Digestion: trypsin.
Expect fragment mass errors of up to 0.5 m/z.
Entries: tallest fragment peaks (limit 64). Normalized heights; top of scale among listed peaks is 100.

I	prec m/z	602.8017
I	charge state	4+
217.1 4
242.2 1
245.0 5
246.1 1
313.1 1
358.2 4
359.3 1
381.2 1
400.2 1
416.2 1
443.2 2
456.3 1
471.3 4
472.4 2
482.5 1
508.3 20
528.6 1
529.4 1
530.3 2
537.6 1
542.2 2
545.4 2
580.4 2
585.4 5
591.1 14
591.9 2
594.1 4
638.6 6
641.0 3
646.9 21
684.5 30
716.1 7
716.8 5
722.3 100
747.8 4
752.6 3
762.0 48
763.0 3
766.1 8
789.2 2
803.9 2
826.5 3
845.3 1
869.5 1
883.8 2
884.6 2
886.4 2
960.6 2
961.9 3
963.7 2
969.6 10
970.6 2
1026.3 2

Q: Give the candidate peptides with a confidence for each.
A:
1. LMILGNDEPYNNEFK(+8)K(+8)DESK(+8) | 99%

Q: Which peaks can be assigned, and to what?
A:
* 722.3 = y18(3+)
* 762.0 = y12(2+)
* 684.5 = y17(3+)
* 646.9 = y16(3+)
* 508.3 = y12(3+)
* 969.6 = y16(2+)
* 245.0 = b2
* 217.1 = a2
* 471.3 = b4
* 358.2 = b3
* 961.9 = b16(2+)
* 443.2 = a4

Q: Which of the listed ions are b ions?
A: b2, b3, b4 and b16.

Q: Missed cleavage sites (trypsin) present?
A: None were missed.

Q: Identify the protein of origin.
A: Probable quinol oxidase subunit 2 (qoxA, Q99V36), residues 323 to 342.

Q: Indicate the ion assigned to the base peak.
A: m/z 722.3 is assigned as y18(3+), that is, the last 18 residues (ILGNDEPYNNEFKKDESK), charge 3+.